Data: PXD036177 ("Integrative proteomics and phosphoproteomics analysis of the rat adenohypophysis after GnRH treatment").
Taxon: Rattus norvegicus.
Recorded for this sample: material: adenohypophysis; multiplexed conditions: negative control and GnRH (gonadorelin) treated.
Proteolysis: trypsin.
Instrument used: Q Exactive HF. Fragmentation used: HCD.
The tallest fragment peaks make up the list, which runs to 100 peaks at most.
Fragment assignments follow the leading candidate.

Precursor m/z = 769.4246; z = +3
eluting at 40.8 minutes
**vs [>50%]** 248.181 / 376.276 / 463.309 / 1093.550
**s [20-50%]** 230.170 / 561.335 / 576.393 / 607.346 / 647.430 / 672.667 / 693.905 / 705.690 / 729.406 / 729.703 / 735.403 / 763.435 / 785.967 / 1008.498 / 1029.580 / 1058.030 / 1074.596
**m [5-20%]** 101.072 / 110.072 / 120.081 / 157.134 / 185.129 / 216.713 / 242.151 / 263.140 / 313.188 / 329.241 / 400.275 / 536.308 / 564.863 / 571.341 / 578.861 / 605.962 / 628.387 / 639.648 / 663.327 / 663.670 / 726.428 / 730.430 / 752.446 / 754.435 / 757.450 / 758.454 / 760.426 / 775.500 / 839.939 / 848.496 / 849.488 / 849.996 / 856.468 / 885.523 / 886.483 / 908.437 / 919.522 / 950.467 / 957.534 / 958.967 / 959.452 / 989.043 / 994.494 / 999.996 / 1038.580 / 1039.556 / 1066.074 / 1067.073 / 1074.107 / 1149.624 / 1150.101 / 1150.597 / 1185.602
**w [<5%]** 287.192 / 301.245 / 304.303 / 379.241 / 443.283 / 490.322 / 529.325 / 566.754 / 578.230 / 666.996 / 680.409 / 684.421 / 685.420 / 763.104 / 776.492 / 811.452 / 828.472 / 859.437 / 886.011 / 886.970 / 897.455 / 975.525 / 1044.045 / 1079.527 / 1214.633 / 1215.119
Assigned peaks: {"101.072": "imm. Q", "120.081": "imm. F", "230.170": "cleaved tag", "287.192": "b1", "376.276": "y1", "400.275": "b2", "490.322": "y2", "561.335": "y7++", "628.387": "b4", "828.472": "b6", "839.939": "y12++", "897.455": "y13++", "1185.602": "b9"}
Candidate sequences: {"(tmt)-GLIDEANQDFTNRINK(tmt)": 0.90}
PTMs: a TMT 6/10/11-plex tag on the N-terminus and a TMT 6/10/11-plex tag on K16
Formula: C94[13C]8H166N26[15N]2O32
Monoisotopic mass: 2305.2432 Da
Bond coverage: 8 of 15
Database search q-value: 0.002
Source protein: Fibrinogen alpha chain (Fga, P06399)
Position in protein: 73-88